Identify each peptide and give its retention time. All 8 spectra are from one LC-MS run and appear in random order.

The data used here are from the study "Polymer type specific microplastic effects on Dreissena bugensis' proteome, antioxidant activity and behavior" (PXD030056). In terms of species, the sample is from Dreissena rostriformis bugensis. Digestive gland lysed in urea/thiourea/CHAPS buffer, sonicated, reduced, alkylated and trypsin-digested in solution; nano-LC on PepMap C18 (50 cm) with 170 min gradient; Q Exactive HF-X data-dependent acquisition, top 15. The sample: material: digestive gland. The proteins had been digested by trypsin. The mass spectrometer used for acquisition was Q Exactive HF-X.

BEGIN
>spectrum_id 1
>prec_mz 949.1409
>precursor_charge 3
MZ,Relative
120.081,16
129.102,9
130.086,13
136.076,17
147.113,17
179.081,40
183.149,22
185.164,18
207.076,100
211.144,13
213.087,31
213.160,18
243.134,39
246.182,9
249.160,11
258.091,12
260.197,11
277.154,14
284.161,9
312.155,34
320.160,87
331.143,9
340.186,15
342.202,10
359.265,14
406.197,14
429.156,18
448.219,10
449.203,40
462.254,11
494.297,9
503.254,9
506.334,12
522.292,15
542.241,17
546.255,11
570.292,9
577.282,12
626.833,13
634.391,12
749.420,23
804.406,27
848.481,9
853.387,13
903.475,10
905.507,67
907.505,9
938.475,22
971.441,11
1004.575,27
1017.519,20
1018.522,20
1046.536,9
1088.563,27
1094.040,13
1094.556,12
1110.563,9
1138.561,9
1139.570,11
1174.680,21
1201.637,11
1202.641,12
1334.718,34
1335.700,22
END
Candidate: (+43.01)-YIEPIPDVPC(+57.02)GNIC(+57.02)GLVGVDQFLVK
Match probability: 0.90
Lower-ranked matches: n/a
Assigned peaks:
| m/z | ion |
|---|---|
| 147.113 | y1 |
| 246.182 | y2 |
| 359.265 | y3 |
| 506.334 | y4 |
| 634.391 | y5 |
| 749.420 | y6 |
| 848.481 | y7 |
| 905.507 | y8 |
| 1004.575 | y9 |
| 1174.680 | y11 |
| 1334.718 | y12 |
| 938.475 | y17^2+ |
| 1094.040 | y20^2+ |
| 207.076 | b1 |
| 320.160 | b2 |
| 449.203 | b3 |
| 546.255 | b4 |
| 129.102 | y1-18 |
| 130.086 | y1-17 |
| 179.081 | a1 |
| 183.149 | int(PI-28) |
| 185.164 | int(LV-28) |
| 211.144 | int(PI) |
| 213.087 | int(PD) |
| 213.160 | int(LV) |
| 243.134 | int(IE) |
| 258.091 | int(PC(+57.02)) |
| 312.155 | int(PDV) |
| 331.143 | int(IC(+57.02)G) |
| 340.186 | int(IEP) |
| 429.156 | int(PC(+57.02)GN) |
| 522.292 | int(PIPDV) |
| 542.241 | int(PC(+57.02)GNI) |
| 120.081 | imm(F) |
| 136.076 | imm(Y) |
Eluted at 182.2 min

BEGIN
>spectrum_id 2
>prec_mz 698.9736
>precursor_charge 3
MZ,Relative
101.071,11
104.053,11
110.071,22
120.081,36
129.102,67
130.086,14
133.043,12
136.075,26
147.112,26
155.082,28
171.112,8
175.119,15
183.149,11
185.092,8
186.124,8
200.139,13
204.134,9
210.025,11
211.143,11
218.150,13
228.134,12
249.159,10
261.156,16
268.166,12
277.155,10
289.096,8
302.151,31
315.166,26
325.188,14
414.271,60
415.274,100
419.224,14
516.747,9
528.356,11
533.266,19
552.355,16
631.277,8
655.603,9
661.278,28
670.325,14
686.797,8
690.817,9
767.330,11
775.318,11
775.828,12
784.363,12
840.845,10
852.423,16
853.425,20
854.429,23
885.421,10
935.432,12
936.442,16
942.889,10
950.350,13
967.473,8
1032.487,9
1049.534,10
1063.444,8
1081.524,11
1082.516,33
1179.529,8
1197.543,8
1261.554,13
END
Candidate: IPGFMC(+57.02)QGGDFTNHNGTGGK
Match probability: 0.99
Lower-ranked matches: n/a
Assigned peaks:
| m/z | ion |
|---|---|
| 147.112 | y1 |
| 204.134 | y2 |
| 261.156 | y3 |
| 419.224 | y5 |
| 533.266 | y6 |
| 670.325 | y7 |
| 784.363 | y8 |
| 885.421 | y9 |
| 1032.487 | y10 |
| 516.747 | y10^2+ |
| 1261.554 | y13 |
| 631.277 | y13^2+ |
| 775.318 | y15^2+ |
| 840.845 | y16^2+ |
| 942.889 | y18^2+ |
| 661.278 | y19^3+ |
| 211.143 | b2 |
| 268.166 | b3 |
| 1063.444 | b10 |
| 129.102 | y1-18 |
| 130.086 | y1-17 |
| 186.124 | y2-18 |
| 686.797 | y14-17^2+ |
| 183.149 | a2 |
| 302.151 | int(PGF) |
| 101.071 | imm(Q) |
| 104.053 | imm(M) |
| 110.071 | imm(H) |
| 120.081 | imm(F) |
| 133.043 | imm(C(cam)) |
Eluted at 77.7 min

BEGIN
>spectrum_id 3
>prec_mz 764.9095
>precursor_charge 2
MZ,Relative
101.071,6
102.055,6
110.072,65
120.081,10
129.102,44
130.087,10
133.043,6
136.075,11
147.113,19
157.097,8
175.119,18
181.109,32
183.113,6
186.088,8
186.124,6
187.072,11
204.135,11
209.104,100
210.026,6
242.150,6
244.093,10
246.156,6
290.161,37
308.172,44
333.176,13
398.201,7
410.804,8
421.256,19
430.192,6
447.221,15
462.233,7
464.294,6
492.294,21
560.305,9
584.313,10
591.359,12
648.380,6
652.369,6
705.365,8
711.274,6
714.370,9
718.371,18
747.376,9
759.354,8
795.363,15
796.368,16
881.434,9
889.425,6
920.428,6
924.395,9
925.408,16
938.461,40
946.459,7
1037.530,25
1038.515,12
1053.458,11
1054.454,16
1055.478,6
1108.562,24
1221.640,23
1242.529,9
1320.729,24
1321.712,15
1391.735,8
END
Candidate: HAVLAVGYGTLNGEK
Match probability: 0.99
Lower-ranked matches: n/a
Assigned peaks:
| m/z | ion |
|---|---|
| 147.113 | y1 |
| 333.176 | y3 |
| 447.221 | y4 |
| 560.305 | y5 |
| 718.371 | y7 |
| 881.434 | y8 |
| 938.461 | y9 |
| 1037.530 | y10 |
| 1108.562 | y11 |
| 1221.640 | y12 |
| 1320.729 | y13 |
| 1391.735 | y14 |
| 209.104 | b2 |
| 308.172 | b3 |
| 421.256 | b4 |
| 492.294 | b5 |
| 591.359 | b6 |
| 648.380 | b7 |
| 129.102 | y1-18 |
| 130.087 | y1-17 |
| 430.192 | y4-17 |
| 290.161 | b3-18 |
| 181.109 | a2 |
| 464.294 | a5 |
| 157.097 | int(VG) |
| 187.072 | int(GE) |
| 102.055 | imm(E) |
| 110.072 | imm(H) |
| 136.075 | imm(Y) |
Eluted at 69.0 min

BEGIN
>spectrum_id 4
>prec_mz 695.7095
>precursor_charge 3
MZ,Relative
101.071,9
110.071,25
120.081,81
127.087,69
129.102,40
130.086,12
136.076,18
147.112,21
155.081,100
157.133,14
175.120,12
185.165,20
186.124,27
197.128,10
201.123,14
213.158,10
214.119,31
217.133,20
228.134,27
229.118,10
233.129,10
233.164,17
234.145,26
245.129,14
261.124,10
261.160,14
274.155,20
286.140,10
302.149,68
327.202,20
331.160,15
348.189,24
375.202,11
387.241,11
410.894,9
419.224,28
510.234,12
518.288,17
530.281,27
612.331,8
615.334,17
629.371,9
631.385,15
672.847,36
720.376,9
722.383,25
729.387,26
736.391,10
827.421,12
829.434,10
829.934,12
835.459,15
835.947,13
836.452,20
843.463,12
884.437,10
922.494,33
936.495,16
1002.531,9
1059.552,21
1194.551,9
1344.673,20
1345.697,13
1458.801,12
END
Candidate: GPFLNVLN(+0.98)GIHSLGFVANSK
Match probability: 0.99
Lower-ranked matches: n/a
Assigned peaks:
| m/z | ion |
|---|---|
| 147.112 | y1 |
| 234.145 | y2 |
| 348.189 | y3 |
| 419.224 | y4 |
| 518.288 | y5 |
| 722.383 | y7 |
| 835.459 | y8 |
| 922.494 | y9 |
| 1059.552 | y10 |
| 530.281 | y10^2+ |
| 615.334 | y12^2+ |
| 1344.673 | y13 |
| 672.847 | y13^2+ |
| 729.387 | y14^2+ |
| 835.947 | y16^2+ |
| 155.081 | b2 |
| 302.149 | b3 |
| 129.102 | y1-18 |
| 130.086 | y1-17 |
| 331.160 | y3-17 |
| 720.376 | y14-18^2+ |
| 827.421 | y16-17^2+ |
| 127.087 | a2 |
| 274.155 | a3 |
| 185.165 | int(VL-28) |
| 186.124 | int(NV-28) |
| 201.123 | int(SL) |
| 213.158 | int(VL) |
| 214.119 | int(NV) |
| 217.133 | int(PF-28) |
| 228.134 | int(LN) |
| 229.118 | int(LN(+0.98)) |
| 233.164 | int(FL-28) |
| 245.129 | int(PF) |
| 261.160 | int(FL) |
| 286.140 | int(LN(+0.98)G) |
| 327.202 | int(LNV) |
| 375.202 | int(FLN) |
| 110.071 | imm(H) |
| 120.081 | imm(F) |
| 836.452 | y16^2+ M+1 |
Eluted at 135.9 min

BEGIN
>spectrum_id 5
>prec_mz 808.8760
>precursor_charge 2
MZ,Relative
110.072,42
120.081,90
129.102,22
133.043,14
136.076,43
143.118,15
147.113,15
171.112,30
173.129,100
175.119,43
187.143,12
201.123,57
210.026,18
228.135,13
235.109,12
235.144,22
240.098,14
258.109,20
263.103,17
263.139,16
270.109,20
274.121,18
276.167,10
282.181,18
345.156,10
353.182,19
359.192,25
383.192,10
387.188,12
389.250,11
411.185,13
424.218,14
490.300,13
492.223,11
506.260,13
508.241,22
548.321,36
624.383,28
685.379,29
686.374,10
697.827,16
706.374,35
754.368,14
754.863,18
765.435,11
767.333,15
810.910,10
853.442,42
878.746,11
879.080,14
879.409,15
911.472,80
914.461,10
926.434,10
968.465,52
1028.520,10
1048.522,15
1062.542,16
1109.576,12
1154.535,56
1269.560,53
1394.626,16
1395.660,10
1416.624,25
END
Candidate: SLFDGEDFSETLTR
Match probability: 0.99
Lower-ranked matches: n/a
Assigned peaks:
| m/z | ion |
|---|---|
| 175.119 | y1 |
| 276.167 | y2 |
| 389.250 | y3 |
| 490.300 | y4 |
| 706.374 | y6 |
| 853.442 | y7 |
| 968.465 | y8 |
| 1154.535 | y10 |
| 1269.560 | y11 |
| 1416.624 | y12 |
| 201.123 | b2 |
| 173.129 | a2 |
| 120.081 | imm(F) |
Eluted at 121.9 min

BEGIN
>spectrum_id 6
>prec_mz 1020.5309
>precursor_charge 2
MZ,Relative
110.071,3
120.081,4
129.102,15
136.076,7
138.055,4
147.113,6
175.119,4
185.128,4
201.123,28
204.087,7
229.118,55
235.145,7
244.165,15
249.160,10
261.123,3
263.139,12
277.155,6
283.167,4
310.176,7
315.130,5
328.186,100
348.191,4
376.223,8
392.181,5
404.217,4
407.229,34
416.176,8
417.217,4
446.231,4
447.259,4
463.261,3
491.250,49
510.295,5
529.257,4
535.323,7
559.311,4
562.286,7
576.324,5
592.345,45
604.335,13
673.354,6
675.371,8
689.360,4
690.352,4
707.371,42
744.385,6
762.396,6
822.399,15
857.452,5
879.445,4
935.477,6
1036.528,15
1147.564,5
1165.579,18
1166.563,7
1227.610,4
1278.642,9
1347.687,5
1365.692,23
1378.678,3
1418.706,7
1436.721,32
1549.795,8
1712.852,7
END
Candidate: DIVYIASLETLDN(+0.98)GKPYK
Match probability: 0.99
Lower-ranked matches: n/a
Assigned peaks:
| m/z | ion |
|---|---|
| 147.113 | y1 |
| 310.176 | y2 |
| 407.229 | y3 |
| 535.323 | y4 |
| 592.345 | y5 |
| 707.371 | y6 |
| 822.399 | y7 |
| 935.477 | y8 |
| 1036.528 | y9 |
| 1165.579 | y10 |
| 1365.692 | y12 |
| 1436.721 | y13 |
| 229.118 | b2 |
| 328.186 | b3 |
| 491.250 | b4 |
| 604.335 | b5 |
| 675.371 | b6 |
| 762.396 | b7 |
| 129.102 | y1-18 |
| 690.352 | y6-17 |
| 1147.564 | y10-18 |
| 1347.687 | y12-18 |
| 1418.706 | y13-18 |
| 744.385 | b7-18 |
| 201.123 | a2 |
| 185.128 | int(IA) |
| 235.145 | int(VY-28) |
| 249.160 | int(YI-28) |
| 261.123 | int(PY) |
| 263.139 | int(VY) |
| 277.155 | int(YI) |
| 348.191 | int(YIA) |
| 376.223 | int(IVY) |
| 416.176 | int(DN(+0.98)GK) |
| 447.259 | int(VYIA) |
| 136.076 | imm(Y) |
Eluted at 121.0 min

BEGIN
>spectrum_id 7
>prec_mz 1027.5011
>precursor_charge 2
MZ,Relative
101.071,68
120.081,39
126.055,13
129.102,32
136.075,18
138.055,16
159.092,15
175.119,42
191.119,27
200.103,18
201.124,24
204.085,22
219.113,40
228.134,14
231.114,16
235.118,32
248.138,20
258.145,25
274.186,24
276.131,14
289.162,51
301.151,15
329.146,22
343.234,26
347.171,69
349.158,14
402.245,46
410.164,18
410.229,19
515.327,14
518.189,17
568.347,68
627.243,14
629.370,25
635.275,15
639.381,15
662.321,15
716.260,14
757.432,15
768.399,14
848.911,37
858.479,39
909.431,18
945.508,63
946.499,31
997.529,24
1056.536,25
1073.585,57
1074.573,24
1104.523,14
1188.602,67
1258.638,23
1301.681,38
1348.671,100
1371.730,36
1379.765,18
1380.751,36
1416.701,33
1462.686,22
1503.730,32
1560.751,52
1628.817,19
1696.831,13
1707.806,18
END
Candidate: FAQFGSDLDQSTQNLLNR
Match probability: 0.99
Lower-ranked matches: n/a
Assigned peaks:
| m/z | ion |
|---|---|
| 175.119 | y1 |
| 289.162 | y2 |
| 402.245 | y3 |
| 515.327 | y4 |
| 629.370 | y5 |
| 757.432 | y6 |
| 858.479 | y7 |
| 945.508 | y8 |
| 1073.585 | y9 |
| 1188.602 | y10 |
| 1301.681 | y11 |
| 1416.701 | y12 |
| 1503.730 | y13 |
| 1560.751 | y14 |
| 1707.806 | y15 |
| 219.113 | b2 |
| 347.171 | b3 |
| 1056.536 | y9-17 |
| 909.431 | y16-18^2+ |
| 191.119 | a2 |
| 200.103 | int(AQ) |
| 228.134 | int(NL) |
| 248.138 | int(QF-28) |
| 276.131 | int(QF) |
| 101.071 | imm(Q) |
| 120.081 | imm(F) |
Eluted at 115.0 min

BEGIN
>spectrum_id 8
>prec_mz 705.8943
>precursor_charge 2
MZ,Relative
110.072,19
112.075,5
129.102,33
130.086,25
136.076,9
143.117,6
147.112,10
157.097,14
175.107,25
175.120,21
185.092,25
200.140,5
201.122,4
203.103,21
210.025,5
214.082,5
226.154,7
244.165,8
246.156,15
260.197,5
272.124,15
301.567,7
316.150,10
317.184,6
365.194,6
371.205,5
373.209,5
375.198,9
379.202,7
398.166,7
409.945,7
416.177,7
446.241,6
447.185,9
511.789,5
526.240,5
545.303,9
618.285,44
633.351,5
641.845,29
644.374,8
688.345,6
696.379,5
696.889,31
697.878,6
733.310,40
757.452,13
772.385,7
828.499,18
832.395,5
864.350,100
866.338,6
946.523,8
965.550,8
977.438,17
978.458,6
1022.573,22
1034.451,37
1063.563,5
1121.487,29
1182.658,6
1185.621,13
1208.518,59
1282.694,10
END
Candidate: KPYGHALVAGIER
Match probability: 0.99
Lower-ranked matches: n/a
Assigned peaks:
| m/z | ion |
|---|---|
| 175.120 | y1 |
| 545.303 | y5 |
| 644.374 | y6 |
| 757.452 | y7 |
| 828.499 | y8 |
| 965.550 | y9 |
| 1022.573 | y10 |
| 511.789 | y10^2+ |
| 1185.621 | y11 |
| 1282.694 | y12 |
| 641.845 | y12^2+ |
| 226.154 | b2 |
| 446.241 | b4 |
| 371.205 | b3-18 |
| 696.889 | p-18^2+ |
| 526.240 | int(PYGHA) |
| 110.072 | imm(H) |
| 136.076 | imm(Y) |
Eluted at 47.4 min